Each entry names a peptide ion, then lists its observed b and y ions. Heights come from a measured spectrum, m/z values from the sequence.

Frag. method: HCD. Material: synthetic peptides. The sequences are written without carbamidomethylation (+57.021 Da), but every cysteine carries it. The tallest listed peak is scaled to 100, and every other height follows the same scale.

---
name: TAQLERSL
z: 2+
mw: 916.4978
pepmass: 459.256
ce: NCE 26
mzs: [132.102,173.092,219.134,301.151,373.214,375.235,408.732,414.235,504.278,617.362,699.378,745.420,786.410,816.457]
intensities: [24,100,5,10,11,9,2,3,22,47,4,48,26,5]
ann: ["y1","b2","y2","b3","y6 2+","y3","y7 2+","b4","y4","y5","b6","y6","b7","y7"]

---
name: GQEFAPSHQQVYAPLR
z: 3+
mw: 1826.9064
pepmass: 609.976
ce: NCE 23
mzs: [186.087,315.130,385.256,456.293,462.198,533.235,555.752,556.304,599.820,605.286,619.356,648.346,683.865,718.425,757.399,821.920,846.483,974.542]
intensities: [36,17,4,4,4,7,3,2,3,4,13,83,55,4,72,100,2,2]
ann: ["b2","b3","y3","y4","b4","b5","b10 2+","y9 2+","y10 2+","b11 2+","y5","y11 2+","y12 2+","y6","y13 2+","y14 2+","y7","y8"]

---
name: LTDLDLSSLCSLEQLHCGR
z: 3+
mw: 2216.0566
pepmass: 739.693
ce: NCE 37
mzs: [175.119,215.139,232.140,265.119,330.166,392.171,443.250,450.211,506.753,529.230,550.269,558.277,630.285,642.314,671.361,686.827,730.343,770.373,773.859,830.401,887.914,899.415,944.456,1012.499,1099.531,1259.562,1372.646,1459.678,1546.710,1659.794]
intensities: [14,38,29,4,56,66,3,2,3,100,6,11,23,49,2,6,8,52,14,4,4,65,2,29,74,65,19,19,21,2]
ann: ["y1","b2","y2","y4 2+","b3","y3","b4","y7 2+","y8 2+","y4","y9 2+","b5","y10 2+","y5","b6","y11 2+","y12 2+","y6","y13 2+","y14 2+","y15 2+","y7","y16 2+","y8","y9","y10","y11","y12","y13","y14"]

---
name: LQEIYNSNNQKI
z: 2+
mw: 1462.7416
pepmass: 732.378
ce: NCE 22
mzs: [132.102,242.150,260.197,371.193,388.255,484.277,490.743,502.298,547.285,611.807,616.341,647.340,666.831,675.836,703.373,761.383,817.416,848.415,962.458,980.480,1076.501,1093.564,1204.559,1222.606]
intensities: [1,100,18,75,6,38,1,8,1,7,9,13,14,18,22,8,36,2,4,72,6,33,12,70]
ann: ["y1","b2","y2","b3","y3","b4","y8 2+","y4","y9 2+","y10 2+","y5","b5","b11 2+","y11 2+","y6","b6","y7","b7","b8","y8","b9","y9","b10","y10"]

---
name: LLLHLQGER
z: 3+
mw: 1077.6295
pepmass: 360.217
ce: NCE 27
mzs: [175.119,227.175,361.183,370.196,426.738,477.318,483.280,489.242,602.326,739.385,852.469]
intensities: [7,6,13,100,34,2,22,27,63,17,1]
ann: ["y1","b2","y3","y6 2+","y7 2+","b4","y8 2+","y4","y5","y6","y7"]